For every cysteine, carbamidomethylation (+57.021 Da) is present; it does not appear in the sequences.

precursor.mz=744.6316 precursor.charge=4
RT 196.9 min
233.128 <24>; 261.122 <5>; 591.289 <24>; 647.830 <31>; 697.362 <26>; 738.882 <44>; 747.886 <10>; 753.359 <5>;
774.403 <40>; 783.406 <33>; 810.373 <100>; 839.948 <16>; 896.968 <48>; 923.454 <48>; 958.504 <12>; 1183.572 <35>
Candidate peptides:
1) CRELVEHSIGLVTALNPYIGYENATR: fairly high, 90%
Molecular formula: C130H207N37O41S
Calculated mass: 2974.4971 Da
Precursor mass error: +0.1 ppm
Bonds covered: 9 of 25
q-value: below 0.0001
Protein match: Aspartate ammonia-lyase (aspA, Q88C45)
Observed mass: 2974.497 Da
Stretches of unproven order: C1-G10, P17-Y18, G20-R26
Assignments:
233.128 <24> <internal PY-CO>; 261.122 <5> <internal PY>; 591.289 <24> <b10++>; 647.830 <31> <b11++>; 697.362 <26> <b12++>; 738.882 <44> <b13-H2O++>; 747.886 <10> <b13++>; 753.359 <5> <unknown>;
774.403 <40> <b14-H2O++>; 783.406 <33> <b14++>; 810.373 <100> <y7>; 839.948 <16> <b15++>; 896.968 <48> <b16++>; 923.454 <48> <y8>; 958.504 <12> <unknown>; 1183.572 <35> <y10>

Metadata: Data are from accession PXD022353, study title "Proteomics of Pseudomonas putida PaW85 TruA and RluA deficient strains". Sample organism: Pseudomonas putida KT2440. Experimental condition: strain: PaW85 (KT2440 isogenic); material: whole cells; genotype: truA deletion; medium: M9 glucose + casamino acids; time: mid-log phase. Peptides were produced with trypsin as the protease. Recorded on LTQ Orbitrap XL.